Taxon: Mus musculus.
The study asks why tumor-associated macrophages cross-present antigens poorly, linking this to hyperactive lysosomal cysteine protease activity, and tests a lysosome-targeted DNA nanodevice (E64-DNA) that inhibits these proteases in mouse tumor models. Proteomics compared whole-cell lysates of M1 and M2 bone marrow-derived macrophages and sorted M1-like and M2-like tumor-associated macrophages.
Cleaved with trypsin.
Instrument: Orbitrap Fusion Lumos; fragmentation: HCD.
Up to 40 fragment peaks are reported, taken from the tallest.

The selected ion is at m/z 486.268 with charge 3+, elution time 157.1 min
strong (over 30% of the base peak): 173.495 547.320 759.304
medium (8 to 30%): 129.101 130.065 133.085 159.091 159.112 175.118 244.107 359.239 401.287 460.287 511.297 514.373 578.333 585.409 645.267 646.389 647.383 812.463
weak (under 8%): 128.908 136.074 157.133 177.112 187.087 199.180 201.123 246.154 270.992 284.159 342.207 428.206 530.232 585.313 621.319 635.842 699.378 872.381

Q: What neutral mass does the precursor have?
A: From (m/z − 1.00728) × 3 we get 1455.782 Da.

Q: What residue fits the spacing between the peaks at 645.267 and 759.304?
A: For a gap of 114.037, the match is asparagine (N), with residue mass 114.043.

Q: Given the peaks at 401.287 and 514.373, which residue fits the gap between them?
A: Gap 113.086: leucine or isoleucine (L/I), residue mass 113.084.

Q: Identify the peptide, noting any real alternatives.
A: (pyro)-QRFDDNLAILLR
Reliability: 99%

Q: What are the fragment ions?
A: {"y1": 175.118, "y3": 401.287, "y4": 514.373, "b4": 530.232, "b10^2+": 585.313, "y5": 585.409, "b5": 645.267, "b6": 759.304, "b7": 872.381}

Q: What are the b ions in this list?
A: b4, b5, b6, b7 and b10.

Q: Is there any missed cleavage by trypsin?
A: 1, after R2.